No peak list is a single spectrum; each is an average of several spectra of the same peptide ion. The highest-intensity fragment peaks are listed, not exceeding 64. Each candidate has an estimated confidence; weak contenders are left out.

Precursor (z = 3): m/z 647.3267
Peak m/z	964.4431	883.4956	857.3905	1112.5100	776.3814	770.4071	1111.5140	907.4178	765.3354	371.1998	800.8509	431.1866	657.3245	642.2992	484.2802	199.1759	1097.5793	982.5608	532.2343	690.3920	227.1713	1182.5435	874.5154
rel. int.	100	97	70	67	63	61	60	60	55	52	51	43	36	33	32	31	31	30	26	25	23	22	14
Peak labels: 371.1998 y3 +HSK | 484.2802 y4 +L | 776.3814 y6 +EY | 907.4178 y7 +M | 964.4431 y8 +G | 1111.5140 y9 +F | 1182.5435 y10 +A | 642.2992 y11(2+) +T | 765.3354 y13(2+) +MD | 800.8509 y14(2+) +A | 857.3905 y15(2+) +I | 227.1713 b2 +LI | 199.1759 a2 | 431.1866 internal-IAMD | 1112.5100 y9 13C
Possible peptides: {"LIIAMDTAFGMEYLHSK": "99%"}
Modifications: none
Intensity explained: 70%
Order not shown by the fragments: M5-D6, E12-Y13, H15-K17

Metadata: The sample was obtained from Zea mays. Peptides were fragmented with CID.